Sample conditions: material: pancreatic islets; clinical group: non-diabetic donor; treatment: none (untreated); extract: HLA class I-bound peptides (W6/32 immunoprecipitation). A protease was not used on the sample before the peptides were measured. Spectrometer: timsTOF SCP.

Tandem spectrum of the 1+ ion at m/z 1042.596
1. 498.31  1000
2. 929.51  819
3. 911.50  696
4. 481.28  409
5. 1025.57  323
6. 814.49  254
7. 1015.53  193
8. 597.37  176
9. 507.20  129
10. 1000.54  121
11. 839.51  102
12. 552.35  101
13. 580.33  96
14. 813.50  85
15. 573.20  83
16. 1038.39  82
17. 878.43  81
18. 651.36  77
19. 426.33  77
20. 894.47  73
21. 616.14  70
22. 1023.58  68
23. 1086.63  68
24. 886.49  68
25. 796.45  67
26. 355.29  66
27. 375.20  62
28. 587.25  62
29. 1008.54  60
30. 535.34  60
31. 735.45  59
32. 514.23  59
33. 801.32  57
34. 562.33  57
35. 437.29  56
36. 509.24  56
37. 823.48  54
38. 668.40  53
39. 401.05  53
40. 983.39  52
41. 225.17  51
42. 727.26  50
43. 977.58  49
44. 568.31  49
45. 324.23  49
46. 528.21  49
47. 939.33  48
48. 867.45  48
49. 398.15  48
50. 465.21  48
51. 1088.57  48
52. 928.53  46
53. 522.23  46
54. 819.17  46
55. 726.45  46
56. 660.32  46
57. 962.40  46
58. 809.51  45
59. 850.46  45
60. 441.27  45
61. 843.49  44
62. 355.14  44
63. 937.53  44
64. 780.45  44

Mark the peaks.
355.29 a3; 375.20 y3; 441.27 ILDV internal; 481.28 b4-17; 498.31 b4; 580.33 b5-17; 597.37 b5; 651.36 b6-17; 660.32 y6; 668.40 b6; 796.45 b7; 886.49 y8; 894.47 b8-17; 911.50 b8; 1025.57 p-17

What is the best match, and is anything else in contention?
{"RILDVAQDL": "99%"}

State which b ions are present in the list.
b4, b5, b6, b7 and b8.

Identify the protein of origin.
CCR4-NOT transcription complex subunit 1 (CNOT1, A5YKK6), residues 559 to 567.